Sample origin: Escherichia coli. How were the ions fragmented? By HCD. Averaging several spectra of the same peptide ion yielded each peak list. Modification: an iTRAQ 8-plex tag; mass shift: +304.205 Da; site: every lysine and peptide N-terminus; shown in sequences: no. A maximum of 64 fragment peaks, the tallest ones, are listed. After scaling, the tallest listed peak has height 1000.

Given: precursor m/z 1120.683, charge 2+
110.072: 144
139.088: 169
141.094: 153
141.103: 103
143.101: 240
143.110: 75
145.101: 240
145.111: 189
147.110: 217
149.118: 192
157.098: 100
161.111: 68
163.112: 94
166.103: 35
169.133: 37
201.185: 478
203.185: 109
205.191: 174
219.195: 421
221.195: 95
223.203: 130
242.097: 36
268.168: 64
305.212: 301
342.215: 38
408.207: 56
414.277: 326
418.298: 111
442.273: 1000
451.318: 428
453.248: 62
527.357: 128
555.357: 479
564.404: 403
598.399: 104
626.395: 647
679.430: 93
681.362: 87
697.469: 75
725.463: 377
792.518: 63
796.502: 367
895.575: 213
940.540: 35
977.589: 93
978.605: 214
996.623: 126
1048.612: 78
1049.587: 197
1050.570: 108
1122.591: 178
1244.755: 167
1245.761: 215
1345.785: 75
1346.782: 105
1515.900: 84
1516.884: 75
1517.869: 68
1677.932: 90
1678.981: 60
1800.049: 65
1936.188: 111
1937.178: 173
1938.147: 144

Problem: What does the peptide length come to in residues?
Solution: It has 16 residues.

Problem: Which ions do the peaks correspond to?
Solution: 451.318: y1+, 564.404: y2+, 679.430: y3+, 792.518: y4+, 977.589: y6+, 1244.755: y9+, 1345.785: y10+, 1515.900: y12+, 442.273: b1+, 555.357: b2+, 626.395: b3+, 725.463: b4+, 796.502: b5+, 895.575: b6+, 996.623: b7+, 978.605: b7-H2O+, 1245.761: b10-H2O+, 414.277: a1+, 527.357: a2+, 598.399: a3+, 697.469: a4+, 268.168: PVA internal, 453.248: PVAGQ internal, 110.072: imm H, 305.212: cleaved tag, 1346.782: y10+ isotope, 1516.884: y12+ isotope, 1517.869: y12+ 2nd isotope

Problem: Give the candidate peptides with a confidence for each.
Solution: HLAVAVTPVAGQLDLK
Confidence: 0.99
Runners-up: -

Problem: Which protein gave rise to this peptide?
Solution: Cys-tRNA(Pro)/Cys-tRNA(Cys) deacylase YbaK (ybaK, P0AAR3), residues 58 to 73.

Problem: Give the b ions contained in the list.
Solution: b1, b2, b3, b4, b5, b6 and b7.

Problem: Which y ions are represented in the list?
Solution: y1, y2, y3, y4, y6, y9, y10 and y12.